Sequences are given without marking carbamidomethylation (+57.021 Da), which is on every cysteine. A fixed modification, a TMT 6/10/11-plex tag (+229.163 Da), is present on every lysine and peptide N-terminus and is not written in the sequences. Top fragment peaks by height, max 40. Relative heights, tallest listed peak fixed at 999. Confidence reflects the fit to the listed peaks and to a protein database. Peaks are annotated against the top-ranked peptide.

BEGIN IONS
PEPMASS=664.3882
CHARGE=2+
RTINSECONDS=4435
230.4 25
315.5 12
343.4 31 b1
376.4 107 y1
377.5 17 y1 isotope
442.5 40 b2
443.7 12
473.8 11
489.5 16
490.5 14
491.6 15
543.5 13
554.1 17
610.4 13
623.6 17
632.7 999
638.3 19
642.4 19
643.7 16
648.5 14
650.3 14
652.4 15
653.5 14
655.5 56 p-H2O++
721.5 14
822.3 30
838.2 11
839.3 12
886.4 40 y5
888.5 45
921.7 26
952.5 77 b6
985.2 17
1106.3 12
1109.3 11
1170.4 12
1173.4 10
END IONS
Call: LVTM[+15.9949]FDK
Estimated confidence: 99%
Modified residues: oxidation on M4
Calculated mass: 1326.7623 Da
Cleavages seen: 3 of 6
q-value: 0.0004
Protein: Chaperone Ric-8A (RIC8A, Q9NPQ8)
Measured neutral mass: 1326.762 Da

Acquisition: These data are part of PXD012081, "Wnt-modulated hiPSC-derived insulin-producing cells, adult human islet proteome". This sample is of Homo sapiens origin. Sample details: run type: fraction series; material: hiPSC-derived pancreatic endocrine cells and adult pancreatic islets (mixed in TMT pool); extract: basic pH reversed-phase peptide fraction. Digestion protease: trypsin. Mass spectrometer: Orbitrap Fusion. Fragmentation method: CID. The fragment scans are low resolution (about ±0.5 m/z).